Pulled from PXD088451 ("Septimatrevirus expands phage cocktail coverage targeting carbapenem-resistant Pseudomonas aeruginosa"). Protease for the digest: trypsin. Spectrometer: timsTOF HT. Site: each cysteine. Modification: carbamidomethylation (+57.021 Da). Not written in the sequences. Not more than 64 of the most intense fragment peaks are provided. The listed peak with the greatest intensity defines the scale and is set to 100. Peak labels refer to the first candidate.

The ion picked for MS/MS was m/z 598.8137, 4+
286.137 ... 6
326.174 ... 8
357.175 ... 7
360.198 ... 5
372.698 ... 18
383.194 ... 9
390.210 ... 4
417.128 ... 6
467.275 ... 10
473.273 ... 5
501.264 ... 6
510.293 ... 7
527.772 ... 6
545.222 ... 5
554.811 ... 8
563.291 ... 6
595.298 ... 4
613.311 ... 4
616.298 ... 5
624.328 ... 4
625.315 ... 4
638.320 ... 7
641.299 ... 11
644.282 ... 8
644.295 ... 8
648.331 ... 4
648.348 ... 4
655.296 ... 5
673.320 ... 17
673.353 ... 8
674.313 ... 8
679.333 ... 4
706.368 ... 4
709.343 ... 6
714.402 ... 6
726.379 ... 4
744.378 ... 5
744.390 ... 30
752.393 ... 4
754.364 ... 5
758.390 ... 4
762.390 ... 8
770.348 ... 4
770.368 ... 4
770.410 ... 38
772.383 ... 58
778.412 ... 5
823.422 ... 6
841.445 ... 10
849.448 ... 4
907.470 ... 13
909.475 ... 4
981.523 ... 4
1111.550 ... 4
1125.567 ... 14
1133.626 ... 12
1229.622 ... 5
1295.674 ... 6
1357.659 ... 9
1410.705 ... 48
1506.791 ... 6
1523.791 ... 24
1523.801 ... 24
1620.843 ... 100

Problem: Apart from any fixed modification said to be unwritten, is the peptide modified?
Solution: Yes - deamidation on N5.

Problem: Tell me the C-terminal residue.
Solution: The residue is lysine (K).

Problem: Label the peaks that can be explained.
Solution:
- y4, 510.29
- y5, 673.35
- y6, 770.41
- y7, 907.47
- y8(2+), 527.77
- y9, 1125.57
- y9(2+), 563.29
- y11, 1295.67
- y11(2+), 648.35
- y12, 1410.71
- y13, 1523.79
- y13(2+), 762.39
- y14, 1620.84
- b4, 501.26
- b5, 616.30
- b6, 673.32
- b7, 772.38
- y6-H2O, 752.39
- b6-H2O, 655.30
- b7-H2O, 754.36
- a4, 473.27
- a7, 744.39
- internal-PLD, 326.17
- internal-DGIA, 357.18
- internal-PLDG, 383.19
- internal-DEN[Deamidated]G, 417.13

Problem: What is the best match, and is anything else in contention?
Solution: {"KKDEN[Deamidated]GVPLDGIAFHPYYTVK": "90%"}

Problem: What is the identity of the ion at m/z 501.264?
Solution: Identity of m/z 501.264: b4 - the first 4 residues (KKDE), charge 1+.